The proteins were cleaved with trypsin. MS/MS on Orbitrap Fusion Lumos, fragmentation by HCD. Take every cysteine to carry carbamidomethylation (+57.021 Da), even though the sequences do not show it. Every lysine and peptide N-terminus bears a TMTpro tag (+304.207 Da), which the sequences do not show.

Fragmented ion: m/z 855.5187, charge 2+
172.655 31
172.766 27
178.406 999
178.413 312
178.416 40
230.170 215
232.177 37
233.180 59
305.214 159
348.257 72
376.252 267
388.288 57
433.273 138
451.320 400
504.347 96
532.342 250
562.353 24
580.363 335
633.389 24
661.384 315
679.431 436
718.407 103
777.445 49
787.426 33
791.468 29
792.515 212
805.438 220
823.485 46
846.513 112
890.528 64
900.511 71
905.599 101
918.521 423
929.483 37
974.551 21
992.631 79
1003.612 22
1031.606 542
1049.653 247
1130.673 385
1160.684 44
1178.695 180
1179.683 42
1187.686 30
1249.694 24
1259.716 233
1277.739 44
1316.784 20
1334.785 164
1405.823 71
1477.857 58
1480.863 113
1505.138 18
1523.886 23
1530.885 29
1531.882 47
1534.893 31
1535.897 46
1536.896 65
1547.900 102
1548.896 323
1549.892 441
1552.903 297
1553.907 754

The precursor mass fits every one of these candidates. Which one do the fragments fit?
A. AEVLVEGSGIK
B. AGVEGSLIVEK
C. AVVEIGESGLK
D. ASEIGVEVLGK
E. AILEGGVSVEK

Final answer: B, AGVEGSLIVEK. Ion matches (b and y): 4 for A, 19 for B, 4 for C, 4 for D and 9 for E.

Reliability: 0.99
Peak assignments: 1031.606 (b8); 679.431 (y3); 918.521 (b7); 451.320 (y1); 1130.673 (b9); 580.363 (y2); 661.384 (b4); 376.252 (b1); 532.342 (b3); 1049.653 (y7); 1259.716 (b10); 805.438 (b6); 792.515 (y4); 1178.695 (y8); 1334.785 (y10); 305.214 (cleaved tag); 433.273 (b2); 846.513 (prec-H2O 2+); 718.407 (b5); 905.599 (y5); 504.347 (a3); 992.631 (y6); 348.257 (a1); 900.511 (b7-H2O); 890.528 (a7); 777.445 (a6); 1160.684 (y8-H2O); 787.426 (b6-H2O); 562.353 (y2-H2O); 633.389 (a4); 1003.612 (a8); 1316.784 (y10-H2O)